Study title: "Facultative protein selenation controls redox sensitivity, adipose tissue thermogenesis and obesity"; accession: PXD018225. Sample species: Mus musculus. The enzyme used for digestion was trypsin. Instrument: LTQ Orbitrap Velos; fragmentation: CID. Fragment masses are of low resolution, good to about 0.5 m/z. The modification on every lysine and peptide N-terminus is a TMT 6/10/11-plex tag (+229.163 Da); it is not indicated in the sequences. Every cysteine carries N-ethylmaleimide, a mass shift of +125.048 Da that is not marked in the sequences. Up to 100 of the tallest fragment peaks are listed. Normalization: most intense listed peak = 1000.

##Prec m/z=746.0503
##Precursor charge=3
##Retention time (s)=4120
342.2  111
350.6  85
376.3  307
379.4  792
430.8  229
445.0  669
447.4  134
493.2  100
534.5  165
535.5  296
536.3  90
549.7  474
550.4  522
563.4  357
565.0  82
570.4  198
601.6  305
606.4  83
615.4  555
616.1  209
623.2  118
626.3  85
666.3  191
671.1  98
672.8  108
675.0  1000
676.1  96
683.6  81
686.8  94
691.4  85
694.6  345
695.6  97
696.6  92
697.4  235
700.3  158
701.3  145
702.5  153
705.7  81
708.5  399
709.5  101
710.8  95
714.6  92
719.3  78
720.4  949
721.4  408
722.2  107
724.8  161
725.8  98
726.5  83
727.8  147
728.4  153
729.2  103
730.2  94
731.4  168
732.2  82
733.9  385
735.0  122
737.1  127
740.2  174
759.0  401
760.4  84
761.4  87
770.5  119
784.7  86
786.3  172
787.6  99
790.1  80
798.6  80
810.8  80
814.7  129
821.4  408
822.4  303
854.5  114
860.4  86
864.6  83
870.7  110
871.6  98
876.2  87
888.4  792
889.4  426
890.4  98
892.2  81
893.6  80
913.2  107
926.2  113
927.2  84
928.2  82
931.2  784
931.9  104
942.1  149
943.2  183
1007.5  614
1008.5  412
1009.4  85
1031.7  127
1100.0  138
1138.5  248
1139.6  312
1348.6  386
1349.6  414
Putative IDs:
* AVYHGMPLMWTPGYLDR (confident, 99%)
PTMs: only the fixed ones
Calculated mass: 2235.1172 Da
Intensity explained: 44%
Protein's organism: Mus musculus
Precursor neutral mass: 2235.129 Da
Ion assignments: b5++ 379.4, b6++ 445.0, b8++ 549.7, b3 563.4, b9++ 615.4, y5 623.2, y10++ 626.3, y11++ 675.0, b10++ 708.5, y6 720.4, y6 M+1 721.4, b11++ 759.0, y7 821.4, b6 888.4, b6 M+1 889.4, y8 1007.5, y8 M+1 1008.5, b16++ 1031.7, y9 1138.5, y11 1348.6